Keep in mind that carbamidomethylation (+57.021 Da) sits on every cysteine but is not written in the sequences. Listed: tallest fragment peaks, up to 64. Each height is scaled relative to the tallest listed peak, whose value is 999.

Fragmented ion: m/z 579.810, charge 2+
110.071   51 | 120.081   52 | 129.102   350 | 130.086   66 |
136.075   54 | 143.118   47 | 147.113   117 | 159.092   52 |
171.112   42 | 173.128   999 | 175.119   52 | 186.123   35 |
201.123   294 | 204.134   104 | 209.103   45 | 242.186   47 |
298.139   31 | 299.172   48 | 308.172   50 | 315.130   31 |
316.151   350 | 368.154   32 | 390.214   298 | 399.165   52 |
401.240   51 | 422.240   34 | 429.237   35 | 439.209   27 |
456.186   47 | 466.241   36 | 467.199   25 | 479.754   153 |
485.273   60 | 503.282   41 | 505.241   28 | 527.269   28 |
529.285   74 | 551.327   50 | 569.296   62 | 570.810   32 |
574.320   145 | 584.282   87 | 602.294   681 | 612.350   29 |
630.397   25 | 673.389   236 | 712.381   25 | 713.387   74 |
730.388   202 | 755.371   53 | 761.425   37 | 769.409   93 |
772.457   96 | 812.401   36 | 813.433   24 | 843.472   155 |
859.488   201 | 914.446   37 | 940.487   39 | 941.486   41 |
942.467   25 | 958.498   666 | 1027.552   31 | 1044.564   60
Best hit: TVDLKPDWGK (prob. 0.99)
Share of listed intensity explained: 73%; Cleavages seen: 9 of 9; From protein: Stress-induced-phosphoprotein 1 (STIP1, P31948); Position in protein: 64-73; Residues whose order the peaks leave open: none
Assignments: y1-H2O = 129.102, y1-NH3 = 130.086, y1 = 147.113, imm W = 159.092, a2 = 173.128, y2-H2O = 186.123, b2 = 201.123, y2 = 204.134, int LK = 242.186, b3-H2O = 298.139, b3 = 316.151, y3 = 390.214, int PDW = 399.165, a4 = 401.240, y7²⁺ = 422.240, b4 = 429.237, int PDWG = 456.186, y8²⁺ = 479.754, y4 = 505.241, y9²⁺ = 529.285, p-H2O²⁺ = 570.810, y5-H2O = 584.282, y5 = 602.294, y6-H2O = 712.381, y6 = 730.388, b7 = 769.409, y7 = 843.472, y8-H2O = 940.487, y8-H2O isotope = 941.486, y8 = 958.498
Looks chimeric with: LGQSVVADQLK/2 at m/z 579.33, with b2 = 171.112, b3 = 299.172, b5 = 485.273, y4 = 503.282, y5 = 574.320, y6 = 673.389, y7 = 772.457, y8 = 859.488, y10 = 1044.564

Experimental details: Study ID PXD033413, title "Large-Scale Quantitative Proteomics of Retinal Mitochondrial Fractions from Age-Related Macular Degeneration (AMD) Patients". The biological material was derived from Homo sapiens. The sample: material: retinal pigment epithelium, organelle-enriched fraction; clinical group: early AMD (Minnesota Grading System stage 2). Proteolytic enzyme: trypsin. Mass spectrometer used: Orbitrap Fusion Lumos.